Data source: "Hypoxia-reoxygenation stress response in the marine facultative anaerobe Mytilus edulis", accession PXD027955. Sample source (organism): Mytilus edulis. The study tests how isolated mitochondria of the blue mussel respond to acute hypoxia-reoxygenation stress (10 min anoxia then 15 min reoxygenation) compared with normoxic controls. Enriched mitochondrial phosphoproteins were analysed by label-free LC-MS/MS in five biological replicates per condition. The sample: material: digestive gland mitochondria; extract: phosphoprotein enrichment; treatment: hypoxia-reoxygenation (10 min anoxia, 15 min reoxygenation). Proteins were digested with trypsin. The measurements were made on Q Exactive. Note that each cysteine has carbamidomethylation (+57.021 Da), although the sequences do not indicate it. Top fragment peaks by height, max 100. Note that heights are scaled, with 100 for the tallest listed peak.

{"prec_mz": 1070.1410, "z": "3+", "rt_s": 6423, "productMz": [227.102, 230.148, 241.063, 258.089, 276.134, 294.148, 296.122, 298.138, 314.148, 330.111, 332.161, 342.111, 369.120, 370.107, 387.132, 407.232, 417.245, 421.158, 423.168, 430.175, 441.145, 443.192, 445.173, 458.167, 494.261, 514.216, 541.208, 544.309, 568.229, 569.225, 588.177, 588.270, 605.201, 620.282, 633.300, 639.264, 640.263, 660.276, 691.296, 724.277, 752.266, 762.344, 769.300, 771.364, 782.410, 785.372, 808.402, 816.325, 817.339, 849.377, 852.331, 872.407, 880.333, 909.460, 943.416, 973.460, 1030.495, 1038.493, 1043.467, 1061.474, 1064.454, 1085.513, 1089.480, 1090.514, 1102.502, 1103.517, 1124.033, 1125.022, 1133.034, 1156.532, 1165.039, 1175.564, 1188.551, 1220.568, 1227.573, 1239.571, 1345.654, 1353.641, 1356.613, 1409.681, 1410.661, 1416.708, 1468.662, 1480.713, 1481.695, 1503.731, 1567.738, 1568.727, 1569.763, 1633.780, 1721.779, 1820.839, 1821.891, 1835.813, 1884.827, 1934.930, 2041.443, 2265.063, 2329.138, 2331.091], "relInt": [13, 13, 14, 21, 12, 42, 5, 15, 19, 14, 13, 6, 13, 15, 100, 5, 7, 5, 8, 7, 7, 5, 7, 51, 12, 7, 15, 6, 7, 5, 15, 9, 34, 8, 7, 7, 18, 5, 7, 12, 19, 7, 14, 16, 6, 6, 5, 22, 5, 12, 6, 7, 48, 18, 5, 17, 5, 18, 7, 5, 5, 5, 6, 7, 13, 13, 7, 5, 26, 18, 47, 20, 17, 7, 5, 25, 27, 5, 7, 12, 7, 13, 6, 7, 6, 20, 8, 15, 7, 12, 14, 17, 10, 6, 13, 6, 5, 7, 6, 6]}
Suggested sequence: CPEAM(ox)FQPSFLGMESAGIHETTYNSIM(ox)K
Chance of being right: 50%
Runners-up: CPEAM(ox)FQPSFLGMESAGLHETTYNSIM(ox)K - 50%
These differ only by I and L, which have the same mass.
Fragment annotation for the first candidate: 227.102 int(PE), 230.148 y2-CH4SO+, 258.089 b2+, 276.134 y2-H2O+, 294.148 y2+, 298.138 int(PEA), 314.148 int(PSF-H2O), 332.161 int(PSF), 369.120 b3-H2O+, 387.132 b3+, 407.232 y3+, 423.168 int(M(ox)FQ), 430.175 a4+, 445.173 int(PEAM(ox)), 458.167 b4+, 494.261 y4+, 541.208 b5-CH4SO+, 544.309 y5-CH4SO+, 605.201 b5+, 620.282 y10++, 633.300 int(PSFLGM), 724.277 a6+, 752.266 b6+, 771.364 y6+, 816.325 b7-CH4SO+, 852.331 a7+, 872.407 y7+, 880.333 b7+, 909.460 y8-CH4SO+, 973.460 y8+, 1064.454 precursor-NH3+++, 1102.502 y9+, 1133.034 y21-CH4SO++, 1156.532 y21-NH3++, 1165.039 y21++, 1175.564 y10-CH4SO+, 1220.568 y22-NH3++, 1239.571 y10+, 1409.681 y12+, 1416.708 y13-CH4SO+, 1480.713 y13+, 1503.731 y14-CH4SO+, 1567.738 y14+, 1820.839 y17-CH4SO+, 1884.827 y17+, 2265.063 y21-CH4SO+